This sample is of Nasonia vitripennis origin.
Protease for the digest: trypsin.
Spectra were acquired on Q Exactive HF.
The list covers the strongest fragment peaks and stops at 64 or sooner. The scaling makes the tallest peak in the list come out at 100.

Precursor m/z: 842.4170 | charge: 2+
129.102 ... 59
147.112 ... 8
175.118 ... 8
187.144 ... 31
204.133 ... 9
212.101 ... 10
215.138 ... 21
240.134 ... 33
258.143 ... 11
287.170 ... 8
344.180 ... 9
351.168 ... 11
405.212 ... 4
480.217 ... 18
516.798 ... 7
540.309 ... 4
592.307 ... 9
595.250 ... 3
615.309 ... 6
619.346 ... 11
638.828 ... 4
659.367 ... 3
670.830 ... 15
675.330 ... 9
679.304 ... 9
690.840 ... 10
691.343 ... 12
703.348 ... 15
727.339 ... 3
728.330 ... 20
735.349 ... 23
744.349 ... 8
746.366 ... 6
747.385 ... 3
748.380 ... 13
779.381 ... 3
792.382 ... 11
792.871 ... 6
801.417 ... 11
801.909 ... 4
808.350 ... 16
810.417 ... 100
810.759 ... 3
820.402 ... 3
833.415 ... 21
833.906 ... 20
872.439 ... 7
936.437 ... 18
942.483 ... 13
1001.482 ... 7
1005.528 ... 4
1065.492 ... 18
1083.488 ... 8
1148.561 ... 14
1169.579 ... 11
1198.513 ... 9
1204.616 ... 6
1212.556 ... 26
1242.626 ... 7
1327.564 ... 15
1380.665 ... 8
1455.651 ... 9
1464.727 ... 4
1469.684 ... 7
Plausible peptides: {"TIEKFEKEAQEM(ox)GK": "99%"}
PTMs: oxidation on M12; Chemical formula: C72H118N18O26S; Monoisotopic mass: 1682.8185 Da; Mass error: +0.5 ppm; Cleavages seen: 11 of 13; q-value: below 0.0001; Measured neutral mass: 1682.819 Da
Ions assigned: y1-H2O+ (129.102) | y1+ (147.112) | a2+ (187.144) | y2+ (204.133) | b2+ (215.138) | y3-CH4SO+ (287.170) | b3+ (344.180) | y3+ (351.168) | EKF internal (405.212) | y4+ (480.217) | y6-CH4SO+ (615.309) | b5+ (619.346) | y11-CH4SO++ (638.828) | y11++ (670.830) | y6+ (679.304) | y12-CH4SO++ (703.348) | y12++ (735.349) | y7-CH4SO+ (744.349) | b6+ (748.380) | y7+ (808.350) | precursor-CH4SO++ (810.417) | precursor-H2O++ (833.415) | precursor-NH3++ (833.906) | y8-CH4SO+ (872.439) | y8+ (936.437) | y9-CH4SO+ (1001.482) | b8+ (1005.528) | y9+ (1065.492) | y10-CH4SO+ (1148.561) | b10+ (1204.616) | y10+ (1212.556) | y12+ (1469.684)